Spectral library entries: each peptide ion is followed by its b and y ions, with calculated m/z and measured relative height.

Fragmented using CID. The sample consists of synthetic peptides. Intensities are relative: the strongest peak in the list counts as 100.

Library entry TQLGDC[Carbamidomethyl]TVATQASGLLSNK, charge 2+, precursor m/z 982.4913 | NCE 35
343.1976 7 b3
348.1878 16 y3
400.2191 3 b4
459.2562 3 y9++
461.2718 14 y4
515.2460 9 b5
545.2986 7 y11++
574.3559 10 y5
594.8328 7 y12++
631.3774 16 y6
645.3566 5 y13++
675.2767 9 b6
718.4094 26 y7
725.3719 9 y14++
776.3243 10 b7
782.8854 7 y15++
789.4465 40 y8
811.3961 10 y16++
867.9382 62 y17++
875.3928 36 b8
917.5051 38 y9
946.4299 50 b9
1018.5527 62 y10
1047.4775 9 b10
1089.5898 100 y11
1175.5361 10 b11
1188.6583 31 y12
1246.5732 19 b12
1289.7059 21 y13
1333.6052 9 b13
1390.6267 5 b14
1449.7366 14 y14
1503.7108 16 b15
1564.7635 7 y15
1616.7948 12 b16
1621.7850 16 y16
1703.8269 5 b17
1734.8690 9 y17
1817.8698 3 b18

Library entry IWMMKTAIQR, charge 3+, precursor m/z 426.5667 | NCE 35
294.6768 2 y5++
300.1707 21 b2
303.1775 2 y2
358.7243 3 y6++
396.2008 1 b6++
416.2616 4 y3
487.2987 2 y4
489.7648 100 y8++
582.8044 36 y9++
588.3464 4 y5
690.3466 1 b5

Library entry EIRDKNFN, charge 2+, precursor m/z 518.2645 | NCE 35
261.6372 5 y4++
280.1292 12 y2
378.7036 2 b6++
394.1721 7 y3
397.2012 5 y6++
399.2350 10 b3
452.2378 32 b7++
453.7432 100 y7++
637.2940 5 y5
642.3569 20 b5
756.3999 12 b6
793.3951 5 y6
903.4683 5 b7

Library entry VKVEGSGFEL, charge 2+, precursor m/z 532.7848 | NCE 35
228.1707 16 b2
261.1445 8 y2
327.2391 7 b3
402.7162 6 b8++
408.2129 5 y3
456.2816 39 b4
465.2344 9 y4
467.2375 63 b9++
513.3031 8 b5
552.2664 6 y5
600.3351 22 b6
609.2878 49 y6
657.3566 7 b7
738.3304 12 y7
804.4250 52 b8
837.3989 46 y8
933.4677 100 b9
965.4938 5 y9

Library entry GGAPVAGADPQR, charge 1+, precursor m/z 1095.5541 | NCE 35
382.2085 4 b5
400.2303 100 y3
696.3311 2 b9
714.3529 1 y7
910.4741 4 y9
921.4424 2 b11
981.5112 4 y10

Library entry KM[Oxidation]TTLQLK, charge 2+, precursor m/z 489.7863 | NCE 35
147.1128 8 y1
260.1969 14 y2
276.1376 8 b2
360.1915 5 b6++
377.1853 3 b3
388.2554 8 y3
416.7335 11 b7++
425.7388 14 y7++
478.2330 8 b4
501.3395 3 y4
591.3171 5 b5
602.3872 8 y5
703.4349 51 y6
719.3756 35 b6
832.4597 30 b7
850.4703 100 y7

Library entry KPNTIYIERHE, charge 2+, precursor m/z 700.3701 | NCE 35
226.1550 6 b2
277.6685 2 b5++
285.1194 7 y2
340.1979 5 b3
423.7089 2 y6++
441.2456 19 b4
480.2509 2 y7++
530.7747 5 y8++
554.3297 19 b5
558.3140 7 b9++
570.2631 18 y4
587.7962 14 y9++
626.8435 52 b10++
636.3226 100 y10++
683.3471 38 y5
717.3930 5 b6
830.4771 8 b7
846.4105 57 y6
959.5197 24 b8
1060.5422 25 y8
1115.6207 12 b9
1174.5851 20 y9
1271.6378 11 y10

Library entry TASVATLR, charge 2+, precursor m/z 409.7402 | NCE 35
173.0921 32 b2
175.1190 2 y1
260.1241 7 b3
288.2030 4 y2
323.6978 9 y6++
359.1925 12 b4
389.2507 12 y3
430.2296 4 b5
460.2878 48 y4
559.3562 14 y5
646.3882 100 y6

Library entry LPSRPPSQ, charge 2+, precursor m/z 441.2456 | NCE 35
147.0764 1 y1
211.1441 8 b2
336.1772 1 y6++
368.2110 2 b7++
384.7036 100 y7++
428.2140 7 y4
454.2773 6 b4
584.3151 1 y5
671.3471 24 y6
735.4148 3 b7
768.3999 7 y7

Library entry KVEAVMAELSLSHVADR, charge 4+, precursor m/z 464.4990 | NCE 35
175.1190 4 y1
199.7750 1 y5+++
228.1707 1 b2
228.7856 2 y6+++
264.1630 2 b5++
290.1459 2 y2
295.4910 1 y8+++
299.1588 6 y5++
329.6833 13 b6++
333.1857 12 y9+++
342.6748 24 y6++
357.2133 3 b3
361.1830 4 y3
365.2018 29 b7++
376.1999 8 y10+++
399.2169 19 y7++
399.8789 51 y11+++
428.2504 9 b4
429.7231 30 b8++
442.7329 100 y8++
443.5591 50 y12+++
476.5819 2 y13+++
486.2652 27 b9++
499.2749 80 y9++
500.2609 12 y14+++
522.6167 2 b15+++
527.3188 47 b5
529.7812 14 b10++
543.2751 9 y15+++
560.9590 4 b16+++
563.7962 40 y10++
576.2979 3 y16+++
586.3232 10 b11++
597.3104 3 y5
599.3148 85 y11++
629.8392 7 b12++
658.3593 28 b6
664.8350 19 y12++
684.3423 3 y6
698.3687 3 b13++
729.3964 8 b7
797.4265 2 y7
814.4091 1 y15++
858.4390 10 b8

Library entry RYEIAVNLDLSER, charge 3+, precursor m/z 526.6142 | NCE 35
175.1190 3 y1
252.6425 2 y4++
304.1616 9 y2
317.1714 5 b5++
366.6980 38 y6++
391.1936 33 y3
423.7194 50 y7++
449.2143 2 b3
473.2536 15 y8++
480.2691 100 b8++
504.2776 32 y4
508.7722 9 y9++
537.7825 12 b9++
562.2984 8 b4
594.3246 36 b10++
619.3046 81 y5
629.8355 3 y11++
633.3355 48 b5
637.8406 16 b11++
702.3619 4 b12++
732.4039 47 b6
846.4468 48 b7
945.5000 1 y8
1074.5579 4 b9

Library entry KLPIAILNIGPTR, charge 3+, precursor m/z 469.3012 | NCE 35
175.1190 3 y1
187.1133 3 y3++
215.6241 2 y4++
242.1863 2 b2
262.1837 1 b5++
272.1661 4 y5++
276.1666 1 y2
318.7258 4 b6++
329.1876 8 y6++
373.2194 31 y3
375.2678 18 b7++
385.7296 12 y7++
430.2408 100 y4
432.2893 28 b8++
442.2716 9 y8++
452.3231 9 b4
488.8313 56 b9++
517.3420 23 b10++
523.3602 9 b5
543.3250 11 y5
582.8586 4 y11++
636.4443 25 b6
639.4006 2 y12++
657.3679 20 y6
749.5284 6 b7
770.4519 2 y7
863.5713 17 b8

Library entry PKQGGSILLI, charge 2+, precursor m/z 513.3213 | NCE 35
226.1550 19 b2
245.1860 31 y2
334.6899 2 b7++
354.2136 8 b3
358.2700 3 y3
391.2320 24 b8++
411.2350 6 b4
447.7740 65 b9++
464.7949 2 y9++
468.2565 7 b5
471.3541 2 y4
555.2885 8 b6
615.4076 1 y6
668.3726 26 b7
672.4291 2 y7
781.4567 100 b8
800.4876 13 y8
894.5407 26 b9
928.5826 2 y9